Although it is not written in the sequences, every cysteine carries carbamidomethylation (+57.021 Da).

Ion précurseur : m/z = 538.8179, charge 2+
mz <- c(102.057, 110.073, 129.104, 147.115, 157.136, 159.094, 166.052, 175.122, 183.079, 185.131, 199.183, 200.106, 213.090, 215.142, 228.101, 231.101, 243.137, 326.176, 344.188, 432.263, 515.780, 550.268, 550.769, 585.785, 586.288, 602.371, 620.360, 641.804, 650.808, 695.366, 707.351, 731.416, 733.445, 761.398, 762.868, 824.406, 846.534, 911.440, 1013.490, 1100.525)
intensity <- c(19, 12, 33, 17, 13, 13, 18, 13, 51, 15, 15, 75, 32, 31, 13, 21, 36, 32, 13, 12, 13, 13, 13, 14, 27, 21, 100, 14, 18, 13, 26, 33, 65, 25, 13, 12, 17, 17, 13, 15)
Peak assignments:
147.115 → y(1)
620.360 → y(5)
733.445 → y(6)
846.534 → y(7)
231.101 → b(2)
344.188 → b(3)
129.104 → y(1)-H2O
213.090 → b(2)-H2O
326.176 → b(3)-H2O
102.057 → a(1)
Candidate: ETIIGYRPK
Estimated confidence: 99%
Share of listed intensity explained: 36% | Bond coverage: 4 of 8 | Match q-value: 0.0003 | Source protein: Thioredoxin (trxA, A0A1D2K295) | Position in protein: 86-94 | Organism: Brochothrix thermosphacta | Observed mass: 1075.621 Da

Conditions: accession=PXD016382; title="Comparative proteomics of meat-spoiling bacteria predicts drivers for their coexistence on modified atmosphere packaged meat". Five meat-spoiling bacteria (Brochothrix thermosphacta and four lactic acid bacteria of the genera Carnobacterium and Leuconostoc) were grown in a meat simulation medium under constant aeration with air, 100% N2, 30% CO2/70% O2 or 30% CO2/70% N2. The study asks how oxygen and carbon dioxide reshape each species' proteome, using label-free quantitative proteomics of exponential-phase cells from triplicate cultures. Protease: trypsin. Spectra were recorded on Q Exactive HF-X using HCD fragmentation.